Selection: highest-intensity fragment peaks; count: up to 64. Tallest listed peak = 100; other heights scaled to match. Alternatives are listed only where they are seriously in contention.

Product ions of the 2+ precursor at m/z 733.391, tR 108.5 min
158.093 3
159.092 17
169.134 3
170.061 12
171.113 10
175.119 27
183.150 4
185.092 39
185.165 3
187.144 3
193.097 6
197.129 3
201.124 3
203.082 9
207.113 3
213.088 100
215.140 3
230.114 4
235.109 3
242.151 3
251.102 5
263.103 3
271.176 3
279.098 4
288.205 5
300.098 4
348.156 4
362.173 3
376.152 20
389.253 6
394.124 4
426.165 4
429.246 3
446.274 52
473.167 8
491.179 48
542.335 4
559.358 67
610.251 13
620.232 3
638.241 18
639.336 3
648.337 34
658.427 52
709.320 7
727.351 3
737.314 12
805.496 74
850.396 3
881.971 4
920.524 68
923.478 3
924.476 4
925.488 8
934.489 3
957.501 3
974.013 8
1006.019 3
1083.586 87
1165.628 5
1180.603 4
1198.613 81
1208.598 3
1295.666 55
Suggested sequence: GIPDYDFVIGTLR
How sure: almost certain, 99%
PTMs: none; Bonds covered: 11 of 12; Source protein: Ubiquitin fusion degradation protein 1 homolog (A0A8R2AJ23); Residues: 261-273; Precursor neutral mass: 1464.767 Da; Order not fixed by the main ion series: G1-I2
Fragment ions:
158.093 3 y1-NH3
159.092 17 unassigned
169.134 3 unassigned
170.061 12 unassigned
171.113 10 b2
175.119 27 y1
183.150 4 unassigned
185.092 39 internal PD-CO
185.165 3 unassigned
187.144 3 internal TL-CO
193.097 6 unassigned
197.129 3 internal TL-H2O
201.124 3 unassigned
203.082 9 unassigned
207.113 3 unassigned
213.088 100 internal PD
215.140 3 internal TL
230.114 4 unassigned
235.109 3 internal DF-CO
242.151 3 unassigned
251.102 5 internal DY-CO
263.103 3 internal DF
271.176 3 y2-NH3
279.098 4 internal DY
288.205 5 y2
300.098 4 unassigned
348.156 4 unassigned
362.173 3 internal DFV
376.152 20 internal PDY
389.253 6 y3
394.124 4 internal DYD
426.165 4 internal YDF
429.246 3 y4-NH3
446.274 52 y4
473.167 8 unassigned
491.179 48 internal PDYD
542.335 4 y5-NH3
559.358 67 y5
610.251 13 unassigned
620.232 3 unassigned
638.241 18 unassigned
639.336 3 y11-H2O++
648.337 34 y11++
658.427 52 y6
709.320 7 unassigned
727.351 3 unassigned
737.314 12 internal PDYDFV
805.496 74 y7
850.396 3 unassigned
881.971 4 unassigned
920.524 68 y8
923.478 3 unassigned
924.476 4 unassigned
925.488 8 unassigned
934.489 3 unassigned
957.501 3 unassigned
974.013 8 unassigned
1006.019 3 unassigned
1083.586 87 y9
1165.628 5 unassigned
1180.603 4 y10-H2O
1198.613 81 y10
1208.598 3 unassigned
1295.666 55 y11

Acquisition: The origin of the sample is Bombyx mori. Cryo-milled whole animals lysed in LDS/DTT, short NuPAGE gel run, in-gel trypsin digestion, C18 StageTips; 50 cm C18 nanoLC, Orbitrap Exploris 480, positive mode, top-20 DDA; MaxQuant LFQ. Sample conditions: material: whole animal; time: pupa, day 3 post-pupation; stage: pupa. Enzyme: trypsin. The peptide ions were fragmented by HCD; the mass spectrometer was Orbitrap Exploris 480.